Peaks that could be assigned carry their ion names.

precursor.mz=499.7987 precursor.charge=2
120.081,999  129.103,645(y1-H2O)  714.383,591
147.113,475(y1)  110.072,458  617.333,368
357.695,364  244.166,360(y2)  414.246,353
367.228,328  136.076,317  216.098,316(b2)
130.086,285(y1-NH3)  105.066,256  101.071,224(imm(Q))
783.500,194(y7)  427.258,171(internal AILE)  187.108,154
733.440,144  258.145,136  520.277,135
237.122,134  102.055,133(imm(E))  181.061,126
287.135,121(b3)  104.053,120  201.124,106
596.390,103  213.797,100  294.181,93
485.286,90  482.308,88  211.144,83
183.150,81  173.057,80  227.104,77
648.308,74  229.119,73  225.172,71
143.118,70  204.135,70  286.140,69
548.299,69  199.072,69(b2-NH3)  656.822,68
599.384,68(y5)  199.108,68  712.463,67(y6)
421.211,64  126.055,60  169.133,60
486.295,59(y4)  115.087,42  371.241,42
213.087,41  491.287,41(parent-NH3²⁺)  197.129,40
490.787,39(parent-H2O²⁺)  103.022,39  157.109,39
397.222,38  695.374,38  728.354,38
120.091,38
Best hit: SQAILEIPK (0.99)
Molecular formula: C45H79N11O14
Error: +2.1 ppm
Bond coverage: 6 of 8
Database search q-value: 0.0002
Protein: Contactin-6 (Cntn6, Q9JMB8)
Protein positions: 278-286
Taxon: Mus musculus

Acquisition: Origin (species): Mus musculus. Recorded for this sample: strain: C57BL/10J; extract: SDS lysate, MED FASP LysC and trypsin digest. enzyme=trypsin. Peptides were fragmented with HCD and the spectra were recorded on Q Exactive HF.